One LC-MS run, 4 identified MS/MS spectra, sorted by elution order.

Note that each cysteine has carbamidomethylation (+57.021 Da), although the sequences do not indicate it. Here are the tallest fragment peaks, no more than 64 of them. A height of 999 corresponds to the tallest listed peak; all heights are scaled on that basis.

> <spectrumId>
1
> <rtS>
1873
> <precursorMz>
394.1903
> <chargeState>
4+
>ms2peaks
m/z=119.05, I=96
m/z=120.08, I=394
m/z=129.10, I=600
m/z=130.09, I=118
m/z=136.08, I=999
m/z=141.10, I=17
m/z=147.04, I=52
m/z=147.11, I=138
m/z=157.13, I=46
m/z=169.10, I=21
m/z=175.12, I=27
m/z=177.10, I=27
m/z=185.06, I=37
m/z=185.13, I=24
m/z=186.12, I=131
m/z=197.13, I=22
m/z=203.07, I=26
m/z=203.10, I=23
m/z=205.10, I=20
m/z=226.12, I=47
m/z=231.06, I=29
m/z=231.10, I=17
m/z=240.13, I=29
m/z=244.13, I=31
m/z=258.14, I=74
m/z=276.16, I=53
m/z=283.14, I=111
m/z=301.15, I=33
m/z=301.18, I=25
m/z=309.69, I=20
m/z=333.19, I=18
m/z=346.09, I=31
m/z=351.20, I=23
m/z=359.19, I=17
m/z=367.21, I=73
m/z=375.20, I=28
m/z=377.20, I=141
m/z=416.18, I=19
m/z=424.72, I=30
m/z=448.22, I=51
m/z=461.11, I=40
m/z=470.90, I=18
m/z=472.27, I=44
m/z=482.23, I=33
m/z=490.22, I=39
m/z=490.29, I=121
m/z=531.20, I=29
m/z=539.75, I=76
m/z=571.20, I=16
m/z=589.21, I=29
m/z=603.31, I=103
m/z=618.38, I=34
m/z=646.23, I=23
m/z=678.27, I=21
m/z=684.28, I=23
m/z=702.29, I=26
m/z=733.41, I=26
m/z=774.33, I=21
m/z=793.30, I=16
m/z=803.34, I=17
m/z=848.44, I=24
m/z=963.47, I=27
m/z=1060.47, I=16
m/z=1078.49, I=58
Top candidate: YFGKN(+0.98)DDDKLTEK
Probability: 99%
Matched intensity: 82%; Protein: Recoverin (RCVRN, P35243); Taxon: Homo sapiens; Order not fixed by the main ion series: F2-K4
Annotated peaks: F immonium = 120.08 | y1-H2O = 129.10 | y1-NH3 = 130.09 | Y immonium = 136.08 | y1 = 147.11 | internal FG-CO = 177.10 | internal GK = 186.12 | internal N(+0.98)D-CO = 203.07 | internal TE-CO = 203.10 | internal FG = 205.10 | internal N(+0.98)D = 231.06 | internal TE = 231.10 | internal KN(+0.98) = 244.13 | y2-H2O = 258.14 | y2 = 276.16 | a2 = 283.14 | internal GKN(+0.98) = 301.15 | y5-NH3²⁺ = 301.18 | y5²⁺ = 309.69 | internal FGK = 333.19 | internal N(+0.98)DD = 346.09 | y3-H2O = 359.19 | y6²⁺ = 367.21 | y3 = 377.20 | internal GKN(+0.98)D = 416.18 | y7²⁺ = 424.72 | internal FGKN(+0.98) = 448.22 | internal N(+0.98)DDD = 461.11 | y12³⁺ = 470.90 | y4-H2O = 472.27 | y8²⁺ = 482.23 | y4 = 490.29 | y9²⁺ = 539.75 | y5 = 618.38 | y6 = 733.41 | y7 = 848.44 | y8 = 963.47 | y9-H2O = 1060.47 | y9 = 1078.49

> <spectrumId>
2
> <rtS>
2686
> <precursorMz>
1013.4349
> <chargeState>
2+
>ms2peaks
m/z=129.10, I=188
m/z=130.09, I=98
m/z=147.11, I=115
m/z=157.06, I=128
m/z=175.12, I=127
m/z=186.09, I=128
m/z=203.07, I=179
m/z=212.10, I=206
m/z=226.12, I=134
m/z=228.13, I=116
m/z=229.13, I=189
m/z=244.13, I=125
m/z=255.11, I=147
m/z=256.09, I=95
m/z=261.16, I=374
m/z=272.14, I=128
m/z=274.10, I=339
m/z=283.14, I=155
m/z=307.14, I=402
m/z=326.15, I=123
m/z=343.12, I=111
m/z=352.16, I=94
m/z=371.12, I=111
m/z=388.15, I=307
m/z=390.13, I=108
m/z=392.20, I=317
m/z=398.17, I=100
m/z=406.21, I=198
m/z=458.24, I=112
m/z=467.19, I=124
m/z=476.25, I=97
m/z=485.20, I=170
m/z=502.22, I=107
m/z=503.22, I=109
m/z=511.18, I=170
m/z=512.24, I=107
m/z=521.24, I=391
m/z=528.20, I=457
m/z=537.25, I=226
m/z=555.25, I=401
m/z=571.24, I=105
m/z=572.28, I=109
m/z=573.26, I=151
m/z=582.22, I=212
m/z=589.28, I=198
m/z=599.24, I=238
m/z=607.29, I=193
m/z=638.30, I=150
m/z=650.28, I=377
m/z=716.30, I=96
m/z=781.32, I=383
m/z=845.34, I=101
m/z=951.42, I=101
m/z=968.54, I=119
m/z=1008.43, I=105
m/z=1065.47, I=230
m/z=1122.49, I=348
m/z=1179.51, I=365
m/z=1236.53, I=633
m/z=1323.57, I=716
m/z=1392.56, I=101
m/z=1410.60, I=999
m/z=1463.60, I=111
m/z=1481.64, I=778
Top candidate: SDANR(+0.98)ASSGGGGGGLMEEMNK
Probability: 99%
Matched intensity: 63%; Protein: Ena/VASP-like protein (EVL, Q9UI08); Taxon: Homo sapiens; Order not fixed by the main ion series: S1-D2, G12-L15
Annotated peaks: y1-H2O = 129.10 | y1-NH3 = 130.09 | y1 = 147.11 | internal AN = 186.09 | b2 = 203.07 | internal GGL = 228.13 | internal R(+0.98)A = 229.13 | y2-NH3 = 244.13 | b3-H2O = 256.09 | y2 = 261.16 | internal NR(+0.98) = 272.14 | b3 = 274.10 | b4-NH3 = 371.12 | b4 = 388.15 | internal MEE = 390.13 | y3 = 392.20 | y4-H2O = 503.22 | y4 = 521.24 | b5-NH3 = 528.20 | b6-NH3 = 599.24 | y5 = 650.28 | y6 = 781.32 | y10 = 1065.47 | y11 = 1122.49 | y12 = 1179.51 | y13 = 1236.53 | y14 = 1323.57 | y15 = 1410.60 | y16 = 1481.64

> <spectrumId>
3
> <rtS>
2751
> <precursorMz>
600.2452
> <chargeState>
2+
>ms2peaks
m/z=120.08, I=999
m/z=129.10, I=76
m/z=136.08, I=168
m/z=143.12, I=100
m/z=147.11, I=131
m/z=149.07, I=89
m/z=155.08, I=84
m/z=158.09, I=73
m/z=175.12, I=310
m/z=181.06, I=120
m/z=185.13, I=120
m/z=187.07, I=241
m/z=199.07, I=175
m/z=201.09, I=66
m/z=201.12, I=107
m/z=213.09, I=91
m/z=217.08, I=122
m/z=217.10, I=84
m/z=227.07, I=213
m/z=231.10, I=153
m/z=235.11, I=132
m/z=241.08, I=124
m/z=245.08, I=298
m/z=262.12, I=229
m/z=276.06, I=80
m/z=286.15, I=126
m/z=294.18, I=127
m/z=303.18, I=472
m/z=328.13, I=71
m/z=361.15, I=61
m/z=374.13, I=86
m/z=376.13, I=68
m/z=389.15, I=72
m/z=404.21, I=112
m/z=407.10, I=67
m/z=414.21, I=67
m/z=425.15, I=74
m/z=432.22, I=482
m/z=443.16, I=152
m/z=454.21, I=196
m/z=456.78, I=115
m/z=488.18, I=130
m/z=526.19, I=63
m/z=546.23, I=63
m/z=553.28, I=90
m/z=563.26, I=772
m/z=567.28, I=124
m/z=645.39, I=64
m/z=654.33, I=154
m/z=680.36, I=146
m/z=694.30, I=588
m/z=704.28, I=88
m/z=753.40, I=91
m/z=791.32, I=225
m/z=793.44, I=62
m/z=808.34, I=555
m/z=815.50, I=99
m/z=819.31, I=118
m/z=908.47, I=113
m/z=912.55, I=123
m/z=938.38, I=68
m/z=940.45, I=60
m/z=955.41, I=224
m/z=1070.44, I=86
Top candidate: Q(+0.98)DFNMMEQR
Probability: 99%
Matched intensity: 58%; Protein: Gamma-adducin (ADD3, Q9UEY8); Taxon: Homo sapiens; Order not fixed by the main ion series: none
Annotated peaks: F immonium = 120.08 | y1-NH3 = 158.09 | y1 = 175.12 | a2 = 217.08 | b2-H2O = 227.07 | b2 = 245.08 | internal FN = 262.12 | y2-NH3 = 286.15 | y2 = 303.18 | b3-H2O = 374.13 | internal MEQ = 389.15 | y3-H2O = 414.21 | y3 = 432.22 | b4-H2O = 488.18 | y4-NH3 = 546.23 | y4 = 563.26 | y5 = 694.30 | y6-NH3 = 791.32 | y6 = 808.34 | y7-NH3 = 938.38 | y7 = 955.41 | y8 = 1070.44

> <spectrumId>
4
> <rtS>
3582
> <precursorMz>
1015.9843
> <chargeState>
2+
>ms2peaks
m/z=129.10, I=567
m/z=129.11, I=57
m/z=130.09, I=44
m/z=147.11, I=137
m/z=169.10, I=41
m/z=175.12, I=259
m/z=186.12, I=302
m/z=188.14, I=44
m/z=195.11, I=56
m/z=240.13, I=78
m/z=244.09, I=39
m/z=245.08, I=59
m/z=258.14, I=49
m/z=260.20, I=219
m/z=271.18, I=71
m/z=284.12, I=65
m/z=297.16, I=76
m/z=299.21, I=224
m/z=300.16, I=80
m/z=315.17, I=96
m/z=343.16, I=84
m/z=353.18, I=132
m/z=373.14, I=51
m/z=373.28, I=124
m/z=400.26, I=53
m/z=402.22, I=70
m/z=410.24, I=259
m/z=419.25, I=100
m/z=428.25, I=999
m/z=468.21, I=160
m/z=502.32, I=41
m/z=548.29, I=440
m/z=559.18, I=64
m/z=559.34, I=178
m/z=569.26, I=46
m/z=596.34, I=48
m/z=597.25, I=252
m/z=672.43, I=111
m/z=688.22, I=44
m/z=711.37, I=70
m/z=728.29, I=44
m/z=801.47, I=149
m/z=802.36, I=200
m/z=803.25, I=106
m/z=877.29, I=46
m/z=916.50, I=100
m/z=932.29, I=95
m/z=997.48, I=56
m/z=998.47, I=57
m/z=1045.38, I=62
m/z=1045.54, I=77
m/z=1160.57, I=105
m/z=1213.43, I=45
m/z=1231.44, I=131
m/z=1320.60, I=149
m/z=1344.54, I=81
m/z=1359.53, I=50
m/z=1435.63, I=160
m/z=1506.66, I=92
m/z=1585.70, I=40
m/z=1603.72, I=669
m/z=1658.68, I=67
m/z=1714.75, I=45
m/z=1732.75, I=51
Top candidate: LGKEPADCDEDELGEILK
Probability: 99%
Matched intensity: 70%; Protein: Rod cGMP-specific 3',5'-cyclic phosphodiesterase subunit beta (PDE6B, P35913); Taxon: Homo sapiens; Order not fixed by the main ion series: L1-K3
Annotated peaks: y1-H2O = 129.10 | y1-NH3 = 130.09 | y1 = 147.11 | internal PA = 169.10 | internal GK = 186.12 | internal KE-H2O = 240.13 | internal DE = 245.08 | internal KE = 258.14 | y2 = 260.20 | internal PAD = 284.12 | internal GKE-H2O = 297.16 | b3 = 299.21 | internal ELG = 300.16 | internal GKE = 315.17 | y3 = 373.28 | a4 = 400.26 | b4-H2O = 410.24 | b4 = 428.25 | y4 = 502.32 | internal PADCD = 559.18 | y5 = 559.34 | b6 = 596.34 | y6 = 672.43 | internal PADCDE = 688.22 | b7 = 711.37 | y7 = 801.47 | y14²⁺ = 802.36 | y8 = 916.50 | y9 = 1045.54 | y10 = 1160.57 | y11 = 1320.60 | b12 = 1359.53 | y12 = 1435.63 | y13 = 1506.66 | y14-H2O = 1585.70 | y14 = 1603.72 | b15 = 1658.68 | y15-H2O = 1714.75 | y15 = 1732.75

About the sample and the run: Species sampled: Homo sapiens. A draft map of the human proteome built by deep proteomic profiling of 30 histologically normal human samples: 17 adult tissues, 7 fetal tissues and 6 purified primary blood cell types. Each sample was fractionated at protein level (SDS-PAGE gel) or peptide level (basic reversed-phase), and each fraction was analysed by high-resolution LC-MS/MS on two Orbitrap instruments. The sample: clinical group: histologically normal; time: adult; material: retina; extract: basic reversed-phase peptide fractionation; method: basic reversed-phase fractionation, LTQ Orbitrap Elite; fraction: 20. The peptides result from digestion with trypsin. Ions fragmented via HCD.